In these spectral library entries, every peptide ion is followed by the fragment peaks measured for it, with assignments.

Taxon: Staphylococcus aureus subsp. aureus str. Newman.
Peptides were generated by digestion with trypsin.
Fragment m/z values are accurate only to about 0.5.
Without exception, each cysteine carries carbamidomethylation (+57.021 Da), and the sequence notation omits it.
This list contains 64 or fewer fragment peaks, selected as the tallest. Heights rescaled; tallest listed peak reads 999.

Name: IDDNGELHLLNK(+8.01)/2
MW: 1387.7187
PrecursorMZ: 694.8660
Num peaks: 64
245.11 27
269.13 54 y2
274.15 59
344.16 55 b3
382.23 98 y3
386.24 42
389.23 55
413.28 25
431.10 21
455.17 24
466.30 36 y8(2+)
495.33 147 y4
500.25 84
514.53 46
518.22 143
519.23 39
523.20 192 y9(2+)
557.90 139
571.60 63
572.44 120
580.87 518 y10(2+)
589.24 89
599.18 106
617.20 102
632.42 236 y5
638.40 264 y11(2+)
676.57 95
677.32 141
685.74 405 precursor-H2O(2+)
686.43 188
740.39 28 b7-NH3
745.55 156 y6
755.42 22
771.47 999
772.47 374
773.52 27
777.39 24
781.30 23
849.68 41
870.60 120
871.56 61
874.61 74 y7
894.47 127 b8
913.37 31
931.55 115 y8
979.60 27
989.76 27
990.64 39
999.51 76
1000.43 30
1007.47 159 b9
1008.54 39 b9+i
1045.61 50 y9
1103.63 21 b10-NH3
1113.95 23
1114.65 131
1115.64 58
1120.57 235 b10
1121.71 40 b10+i
1160.70 84 y10
1217.72 26 b11-NH3
1234.67 87 b11
1235.74 33 b11+i
1286.73 27
Assignment confidence: 0.99

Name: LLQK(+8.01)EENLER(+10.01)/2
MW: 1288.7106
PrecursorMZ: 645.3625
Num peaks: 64
185.16 15 y1
199.21 29 a2
226.11 20
227.14 36 b2
244.14 18
247.19 48
248.11 78
270.41 14
297.31 19
311.62 14
314.21 27 y2
355.20 52 b3
357.23 27
358.26 28
370.28 18
390.30 19
392.21 22
425.20 26
427.43 39 y3
441.27 25
443.34 42
468.35 33 y7(2+)
471.68 34
472.38 62
515.44 48
523.46 999 y8-H2O(2+)
524.31 82
530.49 88
532.36 181 y8(2+)
541.35 132 y4
588.71 218 y9(2+)
601.37 95
609.51 78
620.39 90 b5
627.38 598
628.46 287
636.11 523 precursor-H2O(2+)
636.94 113
670.41 211 y5
731.47 15 b6-H2O
735.48 35
744.41 22
749.46 38 b6
750.53 32
763.58 26
781.56 24
798.54 37
799.44 631 y6
800.41 76 y6+i
862.54 14
934.54 61
935.59 410 y7
936.64 51 y7+i
949.29 15
976.61 32 b8
977.63 18 b8+i
1045.57 19 y8-H2O
1046.67 39 y8-NH3
1062.70 20
1063.63 130 y8
1064.61 33 y8+i
1073.63 17
1087.73 21 b9-H2O
1105.77 43 b9
Assignment confidence: 0.99

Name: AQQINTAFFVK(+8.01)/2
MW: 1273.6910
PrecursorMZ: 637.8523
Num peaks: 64
183.09 33 b2-NH3
200.08 102 b2
254.28 38 y2
328.17 236 b3
370.28 60
371.31 32
401.30 198 y3
411.39 33
413.36 93 a4
424.32 49 b4-NH3
439.16 49
440.36 39
441.29 180 b4
470.31 71
520.67 95
528.60 95
529.38 451 y9-H2O(2+)
538.32 343 y9(2+) or b5-NH3
540.44 101
547.51 76
548.39 281 y4
557.25 139
602.52 130 y10(2+) or y5-NH3
611.61 129
615.56 225
619.52 365 y5
620.44 830
625.84 125
628.64 496 precursor-H2O(2+)
629.47 158
692.12 54
709.46 43 b7-H2O
710.43 70 b7-NH3
717.66 57
718.48 374
720.52 236 y6
727.47 125 b7
775.15 69
791.90 78
792.91 254
805.57 86
831.51 73
833.61 137
834.62 871 y7
856.53 52 b8-H2O
857.44 90 b8-NH3
874.51 123 b8
890.59 83
930.64 57 y8-NH3
945.66 96
946.76 84
947.62 560 y8
948.42 29 y8+i
973.45 34
1019.76 40
1021.66 63 b9
1057.68 78 y9-H2O
1058.67 107 y9-NH3
1074.76 239
1075.71 999 y9
1102.67 50 b10-H2O
1103.55 35
1120.72 220 b10
1121.74 36 b10+i
Assignment confidence: 0.99